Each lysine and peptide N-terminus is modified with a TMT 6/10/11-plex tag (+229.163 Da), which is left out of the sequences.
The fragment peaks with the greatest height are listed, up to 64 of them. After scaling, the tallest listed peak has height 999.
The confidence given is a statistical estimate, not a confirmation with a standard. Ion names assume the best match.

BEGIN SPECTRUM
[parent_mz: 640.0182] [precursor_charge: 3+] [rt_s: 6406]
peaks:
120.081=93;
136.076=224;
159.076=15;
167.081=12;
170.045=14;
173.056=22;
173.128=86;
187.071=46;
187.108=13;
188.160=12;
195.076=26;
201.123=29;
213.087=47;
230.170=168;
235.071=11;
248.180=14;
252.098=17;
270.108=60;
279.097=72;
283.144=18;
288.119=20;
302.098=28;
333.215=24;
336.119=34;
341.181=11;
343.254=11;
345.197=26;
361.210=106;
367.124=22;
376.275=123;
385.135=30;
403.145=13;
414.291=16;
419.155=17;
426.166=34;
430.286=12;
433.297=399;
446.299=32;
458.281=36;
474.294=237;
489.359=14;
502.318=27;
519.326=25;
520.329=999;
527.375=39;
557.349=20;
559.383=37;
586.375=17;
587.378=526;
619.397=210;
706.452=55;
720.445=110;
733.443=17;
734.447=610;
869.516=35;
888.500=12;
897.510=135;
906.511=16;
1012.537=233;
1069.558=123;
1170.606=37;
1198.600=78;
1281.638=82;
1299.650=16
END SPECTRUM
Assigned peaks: 376.275 is y1 +K; 433.297 is y2 +G; 520.329 is y3 +S; 619.397 is y4 +V; 720.445 is y5 +T; 906.511 is y7 +GE; 361.210 is b1 +M; 474.294 is b2 +L; 587.378 is b3 +L; 734.447 is b4 +F; 897.510 is b5 +Y; 1012.537 is b6 +D; 1069.558 is b7 +G; 1198.600 is b8 +E; 1299.650 is b9 +T; 502.318 is y3-H2O; 888.500 is y7-H2O; 1281.638 is b9-H2O; 333.215 is a1; 446.299 is a2; 559.383 is a3; 706.452 is a4; 869.516 is a5; 1170.606 is a8; 159.076 is int. GE-CO; 173.056 is int. DG; 173.128 is int. TV-CO; 187.071 is int. GE; 187.108 is int. VS; 201.123 is int. TV; 270.108 is int. GET-H2O; 279.097 is int. YD; 288.119 is int. GET; 302.098 is int. DGE; 336.119 is int. YDG; 403.145 is int. DGET; 426.166 is int. FYD; 120.081 is immonium F; 136.076 is immonium Y; 230.170 is tag ion
Candidate: MLLFYDGETVSGK [confident]
Modifications: only the fixed ones | Theoretical neutral mass: 1917.0323 Da | Backbone bonds with an ion: 12 of 12 | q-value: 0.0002 | Protein: Vacuolar protein sorting-associated protein 26 (Vps26, Q9W552) | Organism: Drosophila melanogaster | Neutral mass: 1917.033 Da

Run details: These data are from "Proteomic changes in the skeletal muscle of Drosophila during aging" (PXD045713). Sampled organism(s): Drosophila melanogaster. Sample details: run type: fraction series; strain: w1118; material: thorax (skeletal muscle), male; mixed conditions: age 1 week and 8 weeks; fraction: 12. The proteins underwent trypsin digestion. Instrument: Orbitrap Fusion (fragmentation by HCD).